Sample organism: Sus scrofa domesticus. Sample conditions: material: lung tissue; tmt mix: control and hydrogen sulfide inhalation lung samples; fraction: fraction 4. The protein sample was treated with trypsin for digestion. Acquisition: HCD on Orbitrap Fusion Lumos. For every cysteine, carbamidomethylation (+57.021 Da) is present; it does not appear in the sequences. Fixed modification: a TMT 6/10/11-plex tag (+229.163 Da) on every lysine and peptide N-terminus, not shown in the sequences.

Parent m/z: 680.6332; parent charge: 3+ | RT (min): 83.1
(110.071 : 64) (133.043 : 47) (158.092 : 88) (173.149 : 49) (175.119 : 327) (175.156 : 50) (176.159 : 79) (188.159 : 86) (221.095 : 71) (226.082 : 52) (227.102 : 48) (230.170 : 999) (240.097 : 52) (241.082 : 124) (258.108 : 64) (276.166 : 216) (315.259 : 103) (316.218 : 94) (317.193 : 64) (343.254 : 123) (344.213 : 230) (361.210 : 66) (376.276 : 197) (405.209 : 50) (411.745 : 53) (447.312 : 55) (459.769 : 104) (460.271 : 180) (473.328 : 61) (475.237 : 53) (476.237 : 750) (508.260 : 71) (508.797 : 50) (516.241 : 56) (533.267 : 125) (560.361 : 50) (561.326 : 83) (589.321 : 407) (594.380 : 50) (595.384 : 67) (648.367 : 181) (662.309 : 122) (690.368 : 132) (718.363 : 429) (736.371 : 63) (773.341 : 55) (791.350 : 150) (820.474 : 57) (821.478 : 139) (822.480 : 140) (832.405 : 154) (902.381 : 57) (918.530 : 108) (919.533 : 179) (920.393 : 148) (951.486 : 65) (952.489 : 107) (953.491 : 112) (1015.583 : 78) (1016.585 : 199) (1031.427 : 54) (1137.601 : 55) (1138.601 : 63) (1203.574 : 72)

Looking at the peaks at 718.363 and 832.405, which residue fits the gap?
Difference 114.042, in line with asparagine (N) (residue mass 114.043).

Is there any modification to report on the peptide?
No, none to report.

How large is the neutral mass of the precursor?
2038.878 Da, found by subtracting 1.00728 from the m/z and multiplying the difference by 3.

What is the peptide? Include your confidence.
MDLENCQEEEQETR, high

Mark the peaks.
230.17: cleaved tag
476.24: b(2)
718.36: b(4)
589.32: b(3)
175.12: y(1)
276.17: y(2)
832.41: b(5)
791.35: y(6)
920.39: y(7)
690.37: a(4)
533.27: y(4)
662.31: y(5)
158.09: y(1)-NH3
561.33: a(3)
361.21: b(1)
902.38: y(7)-H2O
516.24: y(4)-NH3
773.34: y(6)-H2O
1031.43: y(8)-NH3
405.21: y(3)
133.04: immonium C(cam)

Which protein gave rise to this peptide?
LIM and calponin homology domains 1 (A0A8D0W1T0), residues 1403 to 1416; it is shared, with other genes numbering 24.

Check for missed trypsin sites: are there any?
It has none.

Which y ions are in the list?
y1, y2, y3, y4, y5, y6 and y7.